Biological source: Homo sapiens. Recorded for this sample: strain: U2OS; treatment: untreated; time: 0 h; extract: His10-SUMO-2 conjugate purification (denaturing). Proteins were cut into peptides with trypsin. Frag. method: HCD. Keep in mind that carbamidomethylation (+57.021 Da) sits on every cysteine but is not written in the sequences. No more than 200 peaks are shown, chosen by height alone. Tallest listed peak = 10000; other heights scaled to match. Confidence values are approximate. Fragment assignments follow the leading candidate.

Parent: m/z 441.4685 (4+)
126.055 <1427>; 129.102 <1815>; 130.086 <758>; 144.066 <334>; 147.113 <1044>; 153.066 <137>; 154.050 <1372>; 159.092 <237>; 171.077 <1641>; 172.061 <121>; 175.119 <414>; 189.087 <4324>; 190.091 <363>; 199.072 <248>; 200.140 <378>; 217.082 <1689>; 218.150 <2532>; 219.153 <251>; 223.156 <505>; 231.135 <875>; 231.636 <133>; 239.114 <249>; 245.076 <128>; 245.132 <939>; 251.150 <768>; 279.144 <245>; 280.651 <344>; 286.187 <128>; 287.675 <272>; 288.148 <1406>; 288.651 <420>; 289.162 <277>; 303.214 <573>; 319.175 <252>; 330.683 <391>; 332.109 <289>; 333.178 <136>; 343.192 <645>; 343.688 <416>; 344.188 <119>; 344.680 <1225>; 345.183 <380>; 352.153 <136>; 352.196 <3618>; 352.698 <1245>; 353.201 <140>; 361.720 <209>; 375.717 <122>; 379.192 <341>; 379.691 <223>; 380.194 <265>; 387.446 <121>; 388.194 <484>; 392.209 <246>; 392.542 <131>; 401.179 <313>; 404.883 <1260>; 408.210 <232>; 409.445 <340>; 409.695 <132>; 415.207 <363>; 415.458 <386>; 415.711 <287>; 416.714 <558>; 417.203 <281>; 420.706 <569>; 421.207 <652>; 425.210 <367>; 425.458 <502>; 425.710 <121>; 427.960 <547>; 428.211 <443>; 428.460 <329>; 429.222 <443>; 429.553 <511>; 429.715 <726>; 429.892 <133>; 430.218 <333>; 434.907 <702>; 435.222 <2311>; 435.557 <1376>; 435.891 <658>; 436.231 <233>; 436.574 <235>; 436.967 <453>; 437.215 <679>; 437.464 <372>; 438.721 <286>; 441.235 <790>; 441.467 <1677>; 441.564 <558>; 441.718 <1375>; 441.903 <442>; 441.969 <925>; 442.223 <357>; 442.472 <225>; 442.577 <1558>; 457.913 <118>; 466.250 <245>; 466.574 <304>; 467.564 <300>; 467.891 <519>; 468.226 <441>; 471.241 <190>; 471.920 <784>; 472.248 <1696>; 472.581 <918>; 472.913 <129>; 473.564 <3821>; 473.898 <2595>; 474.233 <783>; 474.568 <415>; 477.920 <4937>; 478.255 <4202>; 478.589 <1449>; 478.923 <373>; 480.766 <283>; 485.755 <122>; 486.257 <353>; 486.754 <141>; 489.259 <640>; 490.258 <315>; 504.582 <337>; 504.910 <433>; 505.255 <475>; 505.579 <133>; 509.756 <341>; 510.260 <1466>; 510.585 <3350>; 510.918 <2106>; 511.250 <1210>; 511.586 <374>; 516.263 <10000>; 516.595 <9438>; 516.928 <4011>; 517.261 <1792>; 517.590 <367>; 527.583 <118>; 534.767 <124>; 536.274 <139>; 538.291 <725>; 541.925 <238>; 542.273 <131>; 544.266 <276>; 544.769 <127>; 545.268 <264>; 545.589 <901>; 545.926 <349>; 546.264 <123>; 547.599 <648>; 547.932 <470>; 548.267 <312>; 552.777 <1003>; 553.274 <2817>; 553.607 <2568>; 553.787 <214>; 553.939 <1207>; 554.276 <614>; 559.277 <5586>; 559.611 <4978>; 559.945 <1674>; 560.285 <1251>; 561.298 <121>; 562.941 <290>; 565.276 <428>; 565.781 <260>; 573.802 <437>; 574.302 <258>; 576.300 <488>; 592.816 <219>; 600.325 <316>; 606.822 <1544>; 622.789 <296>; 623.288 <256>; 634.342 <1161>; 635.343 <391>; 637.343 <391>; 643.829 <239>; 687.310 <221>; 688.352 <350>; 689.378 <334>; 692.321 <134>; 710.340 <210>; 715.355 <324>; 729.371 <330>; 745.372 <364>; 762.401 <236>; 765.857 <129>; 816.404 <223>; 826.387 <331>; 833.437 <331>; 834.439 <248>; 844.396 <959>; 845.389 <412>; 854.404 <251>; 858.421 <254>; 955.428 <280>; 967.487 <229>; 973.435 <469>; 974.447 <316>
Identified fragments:
129.102	y1-H2O
130.086	y1-NH3
147.113	y1
159.092	immonium W
189.087	a2
190.091	a2 isotope
199.072	b2-H2O
217.082	b2
245.076	int. ED
286.187	y2-NH3
287.675	y4++
303.214	y2
332.109	b3
343.192	y5-H2O++
352.196	y5++
352.698	y5++ isotope
353.201	y5++ 2nd isotope
387.446	y11++++
401.179	int. DER
416.714	y6++
434.907	y9+++
436.967	prec-H2O++++
437.215	prec-NH3++++
437.464	prec-NH3++++ isotope
441.467	prec++++
441.718	prec++++ isotope
441.969	prec++++ 2nd isotope
442.223	prec++++ 3rd isotope
472.248	y7-NH3++
477.920	y10+++
478.255	y10+++ isotope
478.589	y10+++ 2nd isotope
478.923	y10+++ 3rd isotope
480.766	y7++
516.263	y11+++
516.595	y11+++ isotope
516.928	y11+++ 2nd isotope
517.261	y11+++ 3rd isotope
559.277	y12+++
559.611	y12+++ isotope
559.945	y12+++ 2nd isotope
560.285	y12+++ 3rd isotope
573.802	y8++
574.302	y8++ isotope
600.325	int. ERWK
Assignment: SEDERWKEERDRK
Chance of being right: 99%
Modifications: none
Chemical formula: C72H115N25O27
Monoisotopic mass: 1761.8394 Da
Error: +3.1 ppm
Backbone bonds with an ion: 11 of 12
Protein match: Zinc finger protein 609 (ZNF609, O15014)
Organism: Homo sapiens
Precursor neutral mass: 1761.845 Da